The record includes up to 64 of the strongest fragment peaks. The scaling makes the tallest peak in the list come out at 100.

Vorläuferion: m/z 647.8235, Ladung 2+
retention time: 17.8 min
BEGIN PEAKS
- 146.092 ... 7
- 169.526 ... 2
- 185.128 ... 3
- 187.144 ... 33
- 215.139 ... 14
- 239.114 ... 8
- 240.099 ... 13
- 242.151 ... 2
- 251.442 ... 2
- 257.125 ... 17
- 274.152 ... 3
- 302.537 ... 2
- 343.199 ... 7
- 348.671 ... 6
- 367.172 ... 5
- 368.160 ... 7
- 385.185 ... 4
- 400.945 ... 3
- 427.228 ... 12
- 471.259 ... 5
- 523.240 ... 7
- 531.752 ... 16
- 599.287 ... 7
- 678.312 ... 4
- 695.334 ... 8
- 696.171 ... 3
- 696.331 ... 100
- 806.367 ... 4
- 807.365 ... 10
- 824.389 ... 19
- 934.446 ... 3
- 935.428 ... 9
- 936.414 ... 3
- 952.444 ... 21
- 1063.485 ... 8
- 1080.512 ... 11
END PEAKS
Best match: TLQQQPGDQNR(+10.01)
ID confidence: 99%
Alternative assignments: none close
PTMs: a heavy SILAC label on R11 | Theoretical neutral mass: 1293.6301 Da | Bonds covered: 7 of 10 | From protein: Cytosolic carboxypeptidase 1 (AGTPBP1, Q9UPW5) | Observed mass: 1293.632 Da | Residues the ladder does not order: T1-L2, G7-D8, Q9-N10
Fragment assignments: 185.128 (y1) | 187.144 (a2) | 215.139 (b2) | 242.151 (int. LQ) | 257.125 (int. QQ) | 343.199 (b3) | 348.671 (y6++) | 385.185 (int. QQQ) | 427.228 (y3) | 471.259 (b4) | 531.752 (y9-H2O++) | 599.287 (y5) | 678.312 (y6-H2O) | 696.331 (y6) | 806.367 (y7-H2O) | 807.365 (y7-NH3) | 824.389 (y7) | 934.446 (y8-H2O) | 935.428 (y8-NH3) | 952.444 (y8) | 1063.485 (y9-NH3) | 1080.512 (y9)

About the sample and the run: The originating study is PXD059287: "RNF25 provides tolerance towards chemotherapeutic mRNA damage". The sample was taken from Homo sapiens. Conditions of this sample: strain: HAP1; material: cells; dose: 5 µM; time: 4 hours; extract: diGly (ubiquitin remnant) peptide enrichment. Digestion protease: trypsin. MS2 spectra: HCD, acquired on Q Exactive Plus.